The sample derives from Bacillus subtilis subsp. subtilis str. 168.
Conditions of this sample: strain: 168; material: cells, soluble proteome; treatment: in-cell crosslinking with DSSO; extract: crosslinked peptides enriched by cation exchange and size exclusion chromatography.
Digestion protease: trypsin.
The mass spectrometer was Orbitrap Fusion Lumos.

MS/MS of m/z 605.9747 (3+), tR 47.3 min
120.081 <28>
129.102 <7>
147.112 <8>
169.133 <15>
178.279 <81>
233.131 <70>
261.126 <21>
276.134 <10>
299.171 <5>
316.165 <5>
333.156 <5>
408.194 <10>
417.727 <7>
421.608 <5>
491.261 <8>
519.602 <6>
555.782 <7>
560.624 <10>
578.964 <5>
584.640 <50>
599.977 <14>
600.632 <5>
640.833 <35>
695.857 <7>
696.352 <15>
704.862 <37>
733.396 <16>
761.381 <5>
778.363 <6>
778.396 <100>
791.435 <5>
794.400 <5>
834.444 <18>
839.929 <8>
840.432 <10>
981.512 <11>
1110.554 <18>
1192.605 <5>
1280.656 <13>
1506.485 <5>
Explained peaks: 147.112 -> y1, 733.396 -> y6, 834.444 -> y7, 417.727 -> y7++, 981.512 -> y8, 491.261 -> y8++, 1110.554 -> y9, 555.782 -> y9++, 1280.656 -> y11, 640.833 -> y11++, 704.862 -> y12++, 778.396 -> y13++, 261.126 -> b2, 408.194 -> b3, 129.102 -> y1-H2O, 695.857 -> y12-H2O++, 696.352 -> y12-NH3++, 233.131 -> a2, 584.640 -> prec-CH4SO+++, 276.134 -> int. FQ, 299.171 -> int. QGI, 333.156 -> int. FQG, 120.081 -> imm. F
Peptide: M(+15.99)IFQGIEFTGERPFK (99%)
Modified residues: oxidation on M1
Molecular formula: C84H126N20O23S
Mass error: -0.1 ppm
Bond coverage: 8 of 14
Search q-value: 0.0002
Order not fixed by the main ion series: M1-I2, G5-I6, G10-F14